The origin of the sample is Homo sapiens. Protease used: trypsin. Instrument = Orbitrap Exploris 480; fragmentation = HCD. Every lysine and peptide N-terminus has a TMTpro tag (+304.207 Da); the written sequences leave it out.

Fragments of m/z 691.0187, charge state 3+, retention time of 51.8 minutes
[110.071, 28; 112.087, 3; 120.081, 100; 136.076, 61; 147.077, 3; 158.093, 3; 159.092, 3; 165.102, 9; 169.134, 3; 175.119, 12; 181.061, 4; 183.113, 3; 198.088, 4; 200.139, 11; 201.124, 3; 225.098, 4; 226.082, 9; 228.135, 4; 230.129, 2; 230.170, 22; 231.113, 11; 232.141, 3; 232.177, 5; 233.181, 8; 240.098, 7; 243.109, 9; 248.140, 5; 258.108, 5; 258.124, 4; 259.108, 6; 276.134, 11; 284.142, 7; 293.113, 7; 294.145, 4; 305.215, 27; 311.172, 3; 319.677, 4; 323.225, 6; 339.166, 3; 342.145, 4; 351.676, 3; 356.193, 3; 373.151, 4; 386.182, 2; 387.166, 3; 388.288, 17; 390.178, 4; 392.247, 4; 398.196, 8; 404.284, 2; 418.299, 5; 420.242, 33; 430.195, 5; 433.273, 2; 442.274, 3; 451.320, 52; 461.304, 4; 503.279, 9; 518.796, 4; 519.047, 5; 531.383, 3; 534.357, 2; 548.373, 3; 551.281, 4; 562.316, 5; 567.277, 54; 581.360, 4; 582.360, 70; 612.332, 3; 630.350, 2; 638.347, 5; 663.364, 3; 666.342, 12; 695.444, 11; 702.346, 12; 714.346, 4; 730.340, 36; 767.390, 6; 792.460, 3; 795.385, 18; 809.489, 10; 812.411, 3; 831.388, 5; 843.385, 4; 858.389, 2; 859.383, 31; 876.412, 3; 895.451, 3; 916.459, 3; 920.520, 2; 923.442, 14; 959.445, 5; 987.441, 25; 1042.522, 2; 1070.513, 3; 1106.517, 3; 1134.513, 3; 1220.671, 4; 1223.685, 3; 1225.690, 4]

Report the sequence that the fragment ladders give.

Precursor: m/z 691.0187; charge: 3+; neutral mass: 2070.034 Da.

y ions: C-terminus first, starting mass water plus a proton (19.018):
y1 451.320: +432.302 = K(+304.21)
y2 582.360: +131.040 = M
y3 695.444: +113.084 = L/I
y4 809.489: +114.045 = N
Remainder from the last y ion to MH+: 1261.55 = an unresolved gap

Reading from the N-terminal end, the b series starts at a proton (1.007):
b1 420.242: +419.235 = D with the terminal +304.21
b2 567.277: +147.035 = M(+15.99)
b3 730.340: +163.063 = Y
b4 859.383: +129.043 = E
b5 987.441: +128.058 = Q
b6 1134.513: +147.072 = F

Between the cleavages of b 1134.513 and y 809.489, by the precursor mass: 128.05 = Q

The matching peptide is DM(+15.99)YEQFQNIMK; 2070.041 Da is its calculated mass. The steps do not tell L from I, so the letters chosen there are not shown by the ladders.

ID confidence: 99%
Fragment assignments: 451.320 y(1); 582.360 y(2); 695.444 y(3); 809.489 y(4); 420.242 b(1); 567.277 b(2); 730.340 b(3); 859.383 b(4); 987.441 b(5); 1134.513 b(6); 792.460 y(4)-NH3; 920.520 y(5)-NH3; 503.279 b(2)-CH4SO; 666.342 b(3)-CH4SO; 795.385 b(4)-CH4SO; 923.442 b(5)-CH4SO; 1070.513 b(6)-CH4SO; 392.247 a(1); 702.346 a(3); 831.388 a(4); 959.445 a(5); 1106.517 a(6); 200.139 int(NI-CO); 228.135 int(NI); 240.098 int(EQ-H2O); 243.109 int(QN); 248.140 int(QF-CO); 258.108 int(EQ); 276.134 int(QF); 293.113 int(YE); 356.193 int(QNI); 390.178 int(FQN); 120.081 imm F; 136.076 imm Y; 305.215 tag ion